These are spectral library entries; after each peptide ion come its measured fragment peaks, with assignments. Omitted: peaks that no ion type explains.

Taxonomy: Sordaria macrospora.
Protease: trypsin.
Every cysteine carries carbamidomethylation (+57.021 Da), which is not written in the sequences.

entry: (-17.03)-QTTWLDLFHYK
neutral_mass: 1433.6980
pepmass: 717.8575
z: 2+
m_z: [110.07, 120.08, 129.10, 130.09, 136.08, 147.11, 159.09, 260.14, 288.13, 292.17, 296.12, 301.13, 310.18, 447.23, 472.22, 482.20, 500.21, 513.25, 594.30, 707.38, 822.41, 935.50, 1121.56]
relInt: [11, 6, 11, 5, 4, 11, 100, 6, 17, 3, 4, 6, 14, 27, 35, 18, 28, 6, 16, 29, 71, 49, 5]
assignment: ["imm H", "imm F", "y1-H2O", "y1-NH3", "imm Y", "y1", "imm W", "TW-CO internal", "TW internal", "y2-H2O", "b3-H2O", "HY internal", "y2", "y3", "a4", "b4-H2O", "b4", "DLFH internal", "y4", "y5", "y6", "y7", "y8"]
Probability correct: 99%

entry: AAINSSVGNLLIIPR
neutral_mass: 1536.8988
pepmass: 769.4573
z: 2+
m_z: [115.09, 143.08, 175.12, 202.08, 211.14, 228.13, 255.14, 256.17, 272.17, 285.15, 315.17, 370.21, 385.26, 439.23, 457.24, 498.34, 526.26, 611.42, 625.33, 626.31, 724.51, 838.55, 895.57, 927.49, 994.64, 1081.67, 1150.69, 1153.66, 1168.71, 1282.75]
relInt: [3, 5, 12, 8, 5, 12, 3, 9, 50, 1, 3, 3, 45, 2, 4, 17, 3, 21, 2, 1, 9, 14, 100, 4, 43, 43, 2, 2, 49, 37]
assignment: ["a2", "b2", "y1", "NS internal", "IP internal", "IN internal", "y2-NH3", "b3", "y2", "GNL internal", "INS internal", "b4", "y3", "b5-H2O", "b5", "y4", "b6-H2O", "y5", "b7-H2O", "b7-NH3", "y6", "y7", "y8", "b10", "y9", "y10", "y11-H2O", "b12", "y11", "y12"]
Probability correct: 99%

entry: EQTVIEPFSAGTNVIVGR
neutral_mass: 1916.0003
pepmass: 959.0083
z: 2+
m_z: [173.13, 175.12, 201.12, 213.16, 232.14, 240.10, 243.13, 258.11, 314.21, 331.21, 341.15, 359.16, 440.21, 443.25, 444.29, 458.22, 553.30, 554.29, 571.31, 609.34, 682.34, 700.35, 815.47, 886.51, 973.54, 1120.62, 1217.66, 1328.69, 1346.71, 1459.79, 1558.85, 1659.91]
relInt: [1, 1, 2, 1, 4, 4, 2, 5, 1, 3, 14, 5, 14, 2, 2, 5, 4, 1, 2, 2, 2, 1, 7, 4, 6, 3, 100, 5, 41, 28, 7, 4]
assignment: ["TV-CO internal", "y1", "TV internal", "VI internal", "y2", "b2-H2O", "IE internal", "b2", "TVI internal", "y3", "b3-H2O", "b3", "b4-H2O", "TVIE internal", "y4", "b4", "b5-H2O", "b5-NH3", "b5", "y12++", "b6-H2O", "b6", "y8", "y9", "y10", "y11", "y12", "y13-H2O", "y13", "y14", "y15", "y16"]
Probability correct: 99%

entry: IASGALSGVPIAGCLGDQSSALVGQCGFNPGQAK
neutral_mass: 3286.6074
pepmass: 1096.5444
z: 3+
m_z: [272.16, 282.18, 283.14, 287.13, 311.17, 329.18, 346.12, 346.21, 354.18, 372.23, 382.21, 400.22, 403.23, 479.17, 495.29, 499.23, 500.28, 513.30, 582.32, 597.30, 600.33, 614.32, 639.35, 657.36, 728.43, 738.41, 756.42, 761.39, 818.42, 961.42, 966.56, 978.44, 1037.60, 1089.48, 1106.51, 1146.50, 1163.53, 1245.56, 1262.60, 1266.59, 1375.68, 1446.72, 1533.73, 1620.78]
relInt: [2, 2, 6, 4, 3, 4, 2, 1, 4, 1, 3, 9, 3, 3, 2, 2, 71, 5, 3, 3, 2, 17, 6, 7, 9, 18, 38, 4, 17, 3, 5, 25, 3, 4, 5, 7, 100, 3, 35, 3, 16, 7, 6, 4]
assignment: ["b3", "PIA internal", "PGQ internal", "ASGA internal", "b4-H2O", "b4", "GQC internal", "y3", "PGQA internal", "a5", "b5-H2O", "b5", "y4", "CGFN internal", "b6-H2O", "PIAGC internal", "y5", "b6", "b7-H2O", "y6-NH3", "b7", "y6", "b8-H2O", "b8", "a9", "b9-H2O", "b9", "y7", "y8", "y9-NH3", "b11", "y9", "b12", "y10-NH3", "y10", "y11-NH3", "y11", "y12-NH3", "y12", "y25++", "y13", "y14", "y15", "y16"]
Probability correct: 99%